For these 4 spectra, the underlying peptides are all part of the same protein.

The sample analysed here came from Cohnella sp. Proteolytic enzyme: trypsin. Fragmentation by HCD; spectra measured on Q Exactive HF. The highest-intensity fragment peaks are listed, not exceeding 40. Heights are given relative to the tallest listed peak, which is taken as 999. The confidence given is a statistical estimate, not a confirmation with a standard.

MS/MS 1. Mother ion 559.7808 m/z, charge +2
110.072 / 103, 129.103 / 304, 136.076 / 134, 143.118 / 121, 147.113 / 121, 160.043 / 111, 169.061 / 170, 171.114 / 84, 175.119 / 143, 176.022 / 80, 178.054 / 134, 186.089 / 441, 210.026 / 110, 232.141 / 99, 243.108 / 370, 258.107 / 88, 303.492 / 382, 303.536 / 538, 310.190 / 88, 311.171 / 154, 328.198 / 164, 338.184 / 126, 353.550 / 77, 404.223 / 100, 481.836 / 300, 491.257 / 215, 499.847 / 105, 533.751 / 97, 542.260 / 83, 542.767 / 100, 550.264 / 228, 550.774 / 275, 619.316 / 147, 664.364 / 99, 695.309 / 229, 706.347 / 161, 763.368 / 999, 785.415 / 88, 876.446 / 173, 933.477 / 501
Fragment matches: y1 175.119, y2 232.141, y4 404.223, y5 491.257, y6 619.316, y7 706.347, y8 763.368, y9 876.446, y10 933.477, b2 186.089, b3 243.108, b2-NH3 169.061, b4-H2O 338.184, p-H2O^2 550.774, internal-GI-CO 143.118, internal-GI 171.114
Peptide candidates:
* GQGIGSQSATGR (confidence 99%)

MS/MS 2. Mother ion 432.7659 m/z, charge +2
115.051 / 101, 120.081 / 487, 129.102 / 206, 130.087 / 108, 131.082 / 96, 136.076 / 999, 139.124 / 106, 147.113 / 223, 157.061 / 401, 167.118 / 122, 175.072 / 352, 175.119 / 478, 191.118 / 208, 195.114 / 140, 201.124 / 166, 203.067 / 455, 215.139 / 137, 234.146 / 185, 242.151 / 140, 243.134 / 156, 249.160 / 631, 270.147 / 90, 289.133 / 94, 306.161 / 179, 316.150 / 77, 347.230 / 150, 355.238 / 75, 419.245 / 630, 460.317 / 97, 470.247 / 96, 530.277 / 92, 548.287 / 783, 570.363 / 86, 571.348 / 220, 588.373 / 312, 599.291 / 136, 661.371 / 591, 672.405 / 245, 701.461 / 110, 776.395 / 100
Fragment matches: y1 147.113, y2 234.146, y3 347.230, y4 460.317, y5 588.373, y6 701.461, y1-H2O 129.102, y1-NH3 130.087, y5-H2O 570.363, y5-NH3 571.348, a2 249.160, internal-IQI 355.238, immonium Y 136.076
Peptide candidates:
* YIQIISK (confidence 99%)

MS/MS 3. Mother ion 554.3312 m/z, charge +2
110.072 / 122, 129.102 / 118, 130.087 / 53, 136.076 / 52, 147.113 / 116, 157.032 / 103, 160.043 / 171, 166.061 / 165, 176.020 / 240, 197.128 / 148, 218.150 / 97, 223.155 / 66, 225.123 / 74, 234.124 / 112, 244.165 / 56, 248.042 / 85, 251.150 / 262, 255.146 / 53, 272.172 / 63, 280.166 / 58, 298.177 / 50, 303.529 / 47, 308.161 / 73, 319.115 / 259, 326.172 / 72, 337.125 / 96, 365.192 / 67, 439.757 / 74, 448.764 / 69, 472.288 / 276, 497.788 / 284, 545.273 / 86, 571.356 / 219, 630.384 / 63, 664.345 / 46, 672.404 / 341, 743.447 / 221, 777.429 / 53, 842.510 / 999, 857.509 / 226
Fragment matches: y1 147.113, y2 218.150, y6 630.384, y8 857.509, y9^2 497.788, b2 251.150, b3 365.192, b6 664.345, b7 777.429, y1-H2O 129.102, y1-NH3 130.087, a2 223.155, immonium H 110.072
Peptide candidates:
* IHNIGELIAK (confidence 99%)

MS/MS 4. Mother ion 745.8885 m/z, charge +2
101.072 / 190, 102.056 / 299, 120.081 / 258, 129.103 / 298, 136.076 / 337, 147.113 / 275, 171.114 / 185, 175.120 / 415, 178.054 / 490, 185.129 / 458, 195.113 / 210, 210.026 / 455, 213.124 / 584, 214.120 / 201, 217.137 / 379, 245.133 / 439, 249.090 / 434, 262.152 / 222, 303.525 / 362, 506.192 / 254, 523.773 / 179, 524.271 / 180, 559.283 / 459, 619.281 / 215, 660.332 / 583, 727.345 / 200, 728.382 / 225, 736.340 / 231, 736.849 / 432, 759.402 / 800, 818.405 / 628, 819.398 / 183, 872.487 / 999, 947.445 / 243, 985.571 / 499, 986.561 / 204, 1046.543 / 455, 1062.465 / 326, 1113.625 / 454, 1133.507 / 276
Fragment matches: y1 175.120, y5 559.283, y6 660.332, y7 759.402, y8 872.487, y9 985.571, y11 1113.625, b2 249.090, b5 506.192, b6 619.281, immonium E 102.056
Peptide candidates:
* M(+15.99)TEGAILVTPATDR (confidence 90%)

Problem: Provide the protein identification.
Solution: Pyruvate kinase (pyk, A0ABT6TFE9, Cohnella hashimotonis).

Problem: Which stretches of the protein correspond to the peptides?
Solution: YIQIISK (212-218), IHNIGELIAK (468-477), GQGIGSQSATGR (478-489), MTEGAILVTPATDR (503-516).

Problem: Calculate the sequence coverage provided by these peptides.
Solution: Together they cover 43 out of 584 residues (7%).